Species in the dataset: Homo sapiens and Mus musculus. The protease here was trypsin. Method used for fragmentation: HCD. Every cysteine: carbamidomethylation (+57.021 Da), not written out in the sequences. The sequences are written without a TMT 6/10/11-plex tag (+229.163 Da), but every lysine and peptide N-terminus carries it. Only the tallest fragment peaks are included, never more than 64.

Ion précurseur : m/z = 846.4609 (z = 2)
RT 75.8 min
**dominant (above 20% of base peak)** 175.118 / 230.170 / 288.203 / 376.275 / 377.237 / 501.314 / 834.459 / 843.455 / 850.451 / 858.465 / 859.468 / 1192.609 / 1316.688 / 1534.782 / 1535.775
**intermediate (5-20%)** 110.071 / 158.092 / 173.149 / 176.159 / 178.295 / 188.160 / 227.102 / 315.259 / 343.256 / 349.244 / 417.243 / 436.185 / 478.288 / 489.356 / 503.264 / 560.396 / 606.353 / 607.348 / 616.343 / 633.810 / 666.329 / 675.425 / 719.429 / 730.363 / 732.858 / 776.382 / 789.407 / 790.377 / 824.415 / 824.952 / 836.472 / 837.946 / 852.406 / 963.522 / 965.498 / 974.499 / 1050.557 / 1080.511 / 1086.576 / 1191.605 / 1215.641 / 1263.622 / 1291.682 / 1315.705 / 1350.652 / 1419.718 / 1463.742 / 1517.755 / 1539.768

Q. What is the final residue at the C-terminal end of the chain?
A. Arginine, i.e. R.

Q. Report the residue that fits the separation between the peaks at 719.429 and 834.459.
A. Gap: 115.030 | Match: aspartate (D) | Residue mass: 115.027

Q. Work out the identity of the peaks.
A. 175.118 is y1 +R, 501.314 is y4 +VQV, 616.343 is y5 +D, 858.465 is y7 +LE, 1086.576 is y9 +LD, 1315.705 is y11 +TQ, 377.237 is b1 +F, 478.288 is b2 +T, 606.353 is b3 +Q, 719.429 is b4 +L, 834.459 is b5 +D, 1191.605 is b8 +LED, 158.092 is y1-NH3, 349.244 is a1, 837.946 is precursor-NH3++, 230.170 is tag ion, 859.468 is y7 iso1

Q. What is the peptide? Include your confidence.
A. FTQLDLEDVQVR (99%)

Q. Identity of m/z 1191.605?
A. m/z 1191.605: b8, the first 8 residues (FTQLDLED), charge 1+.

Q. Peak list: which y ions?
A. y1, y4, y5, y7, y9 and y11.

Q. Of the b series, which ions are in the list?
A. b1, b2, b3, b4, b5 and b8.